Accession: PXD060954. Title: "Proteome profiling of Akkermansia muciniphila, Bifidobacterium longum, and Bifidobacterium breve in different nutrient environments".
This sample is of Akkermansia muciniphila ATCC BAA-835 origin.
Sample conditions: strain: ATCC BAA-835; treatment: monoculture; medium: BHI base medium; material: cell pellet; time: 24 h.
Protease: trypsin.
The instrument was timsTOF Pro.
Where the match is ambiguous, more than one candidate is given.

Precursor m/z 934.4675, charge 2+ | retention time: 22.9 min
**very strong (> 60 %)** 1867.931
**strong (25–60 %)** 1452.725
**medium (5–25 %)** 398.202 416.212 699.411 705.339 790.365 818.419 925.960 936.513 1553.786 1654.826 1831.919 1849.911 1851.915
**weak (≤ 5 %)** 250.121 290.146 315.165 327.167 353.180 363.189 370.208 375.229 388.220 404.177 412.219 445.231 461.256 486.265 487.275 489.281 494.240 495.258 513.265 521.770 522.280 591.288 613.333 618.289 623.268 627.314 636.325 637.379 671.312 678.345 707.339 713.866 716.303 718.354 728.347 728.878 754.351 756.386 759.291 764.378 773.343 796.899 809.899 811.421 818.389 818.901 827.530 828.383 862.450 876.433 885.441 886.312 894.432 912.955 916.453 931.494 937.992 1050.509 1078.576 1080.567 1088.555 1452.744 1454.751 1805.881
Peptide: VNTTPNYFILNMDAVR
Assignment confidence: almost certain, 99%
Also possible: none
Chemical formula: C83H130N22O25S
Intensity explained: 67%
Bonds covered: 10 of 15
Organism: Akkermansia muciniphila
Precursor neutral mass: 1866.920 Da
Order taken from the database: V1-N2, M12-R16
Fragment matches:
| m/z | ion |
|---|---|
| 591.288 | y5 |
| 705.339 | y6 |
| 818.419 | y7 |
| 931.494 | y8 |
| 1078.576 | y9 |
| 678.345 | y11++ |
| 1452.725 | y12 |
| 1553.786 | y13 |
| 1654.826 | y14 |
| 315.165 | b3 |
| 416.212 | b4 |
| 513.265 | b5 |
| 627.314 | b6 |
| 790.365 | b7 |
| 1050.509 | b9 |
| 718.354 | y12-NH3++ |
| 818.901 | y14-H2O++ |
| 876.433 | y15-NH3++ |
| 398.202 | b4-H2O |
| 495.258 | b5-H2O |
| 773.343 | b7-NH3 |
| 388.220 | a4 |
| 925.960 | parent-NH3++ |
| 1867.931 | parent |